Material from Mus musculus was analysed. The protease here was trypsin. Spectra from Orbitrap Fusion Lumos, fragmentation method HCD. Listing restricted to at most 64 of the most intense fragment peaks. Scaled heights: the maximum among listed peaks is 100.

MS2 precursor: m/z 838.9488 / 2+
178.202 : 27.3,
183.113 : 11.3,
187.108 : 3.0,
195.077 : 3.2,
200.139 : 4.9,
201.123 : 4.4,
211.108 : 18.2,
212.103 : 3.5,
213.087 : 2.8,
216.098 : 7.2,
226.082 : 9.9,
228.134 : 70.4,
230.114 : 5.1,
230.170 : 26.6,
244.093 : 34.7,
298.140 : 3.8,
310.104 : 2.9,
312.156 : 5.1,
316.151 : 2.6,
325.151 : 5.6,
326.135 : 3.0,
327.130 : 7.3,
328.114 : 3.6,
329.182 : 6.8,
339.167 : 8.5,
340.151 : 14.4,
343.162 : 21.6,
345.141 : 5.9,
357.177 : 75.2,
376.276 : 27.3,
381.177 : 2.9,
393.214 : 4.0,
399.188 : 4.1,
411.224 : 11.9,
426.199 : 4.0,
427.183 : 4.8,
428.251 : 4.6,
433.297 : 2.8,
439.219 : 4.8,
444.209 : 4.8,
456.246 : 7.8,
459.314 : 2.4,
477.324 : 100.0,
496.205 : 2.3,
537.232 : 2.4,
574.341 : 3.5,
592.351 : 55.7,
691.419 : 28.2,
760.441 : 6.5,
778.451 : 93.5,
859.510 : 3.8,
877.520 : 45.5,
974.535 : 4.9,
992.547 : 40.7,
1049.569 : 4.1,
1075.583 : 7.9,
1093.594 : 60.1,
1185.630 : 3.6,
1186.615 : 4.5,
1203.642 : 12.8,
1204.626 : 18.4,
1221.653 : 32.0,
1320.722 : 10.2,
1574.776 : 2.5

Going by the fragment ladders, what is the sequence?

At charge 2+, a precursor m/z of 838.9488 gives a neutral mass of 1675.883 Da.

The y ions, taken from the C-terminus, build up from water plus a proton (19.018):
y1 376.276: +357.258 = K(+229.16)
y2 477.324: +101.048 = T
y3 592.351: +115.027 = D
y4 691.419: +99.068 = V
y5 778.451: +87.032 = S
y6 877.520: +99.069 = V
y7 992.547: +115.027 = D
y8 1093.594: +101.047 = T
y9 1221.653: +128.059 = Q
y10 1320.722: +99.069 = V
Remainder from the last y ion to MH+: 356.17 = a stretch of undetermined residues

b series, read from the N-terminus, beginning at a proton (1.007):
b2 228.134: +227.127 = a gap that fits A + R, or L/I + N, or Q + V (order open)
b3 357.177: +129.043 = E
b4 456.246: +99.069 = V

From these steps alone: <227.127>EVQTDVSVDTK(tmt).

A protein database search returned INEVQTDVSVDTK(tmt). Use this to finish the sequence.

- IN: calculated 227.127, observed 227.127
Its calculated mass is 1675.883 Da, and the precursor gives 1675.883.

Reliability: 99%
Matched peaks:
y2	477.324
y5	778.451
b3	357.177
b2	228.134
y8	1093.594
y3	592.351
y6	877.520
y7	992.547
internal NE	244.093
y9	1221.653
y4	691.419
y1	376.276
cleaved tag	230.170
internal NEV	343.162
y9-NH3	1204.626
b2-NH3	211.108
b3-NH3	340.151
y9-H2O	1203.642
y10	1320.722
internal NE-H2O	226.082
b3-H2O	339.167
y8-H2O	1075.583
b4	456.246
internal QTD-H2O	327.130
internal NE-CO	216.098
a3	329.182
y5-H2O	760.441
internal QTD	345.141
internal NEV-H2O	325.151
internal QT	230.114
a2	200.139
y7-H2O	974.535
internal VQTD	444.209
b4-NH3	439.219
a4	428.251
internal TDV-H2O	298.140
y6-H2O	859.510
y3-H2O	574.341
internal QT-H2O	212.103
internal VS	187.108
internal TDV	316.151
y2-H2O	459.314